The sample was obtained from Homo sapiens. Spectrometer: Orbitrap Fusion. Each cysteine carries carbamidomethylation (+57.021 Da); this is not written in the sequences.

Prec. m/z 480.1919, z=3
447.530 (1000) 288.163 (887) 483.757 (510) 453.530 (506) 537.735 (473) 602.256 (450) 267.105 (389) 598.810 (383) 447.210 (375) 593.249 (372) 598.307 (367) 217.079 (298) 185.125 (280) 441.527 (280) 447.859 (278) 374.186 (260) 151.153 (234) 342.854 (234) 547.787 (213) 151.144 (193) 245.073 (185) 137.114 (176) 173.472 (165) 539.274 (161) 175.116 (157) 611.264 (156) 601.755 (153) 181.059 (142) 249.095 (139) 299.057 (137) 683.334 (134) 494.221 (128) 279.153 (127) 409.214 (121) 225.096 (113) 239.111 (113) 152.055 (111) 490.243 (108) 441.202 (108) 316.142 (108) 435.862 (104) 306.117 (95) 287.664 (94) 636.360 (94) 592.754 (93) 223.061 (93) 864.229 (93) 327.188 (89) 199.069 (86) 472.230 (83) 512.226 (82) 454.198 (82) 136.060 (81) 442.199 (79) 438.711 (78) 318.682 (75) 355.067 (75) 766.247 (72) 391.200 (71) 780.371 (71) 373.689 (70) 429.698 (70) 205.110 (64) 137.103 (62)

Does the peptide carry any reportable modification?
Yes, it is modified: phosphorylation on S3, a heavy SILAC label on R10 and a heavy SILAC label on R11.

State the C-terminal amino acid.
R, arginine.

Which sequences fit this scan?
HES(+79.97)EEGDSHR(+10.01)R(+10.01)
Posterior probability: 0.95

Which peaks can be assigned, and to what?
185.125: y1; 239.111: a2; 249.095: b2-18; 267.105: b2; 288.163: y4(2+); 374.186: y6(2+); 391.200: int SHR(+10.01); 429.698: y7-18(2+); 438.711: y7(2+); 447.530: parent-98(3+); 447.859: parent-98(3+) iso1; 494.221: y8-18(2+); 537.735: y9-98(2+); 602.256: y10-98(2+); 766.247: b7-98; 864.229: b7

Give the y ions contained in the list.
y1, y4, y6 and y7.

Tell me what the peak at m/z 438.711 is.
m/z 438.711 is due to y7(2+), that is, the last 7 residues (EGDSHRR), charge 2+.

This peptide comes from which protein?
Pre-mRNA 3'-end-processing factor FIP1 (FIP1L1, Q6UN15), residues 552 to 562.

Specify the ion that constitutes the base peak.
m/z 447.530 corresponds to parent-98(3+), i.e. the whole peptide after loss of phosphoric acid.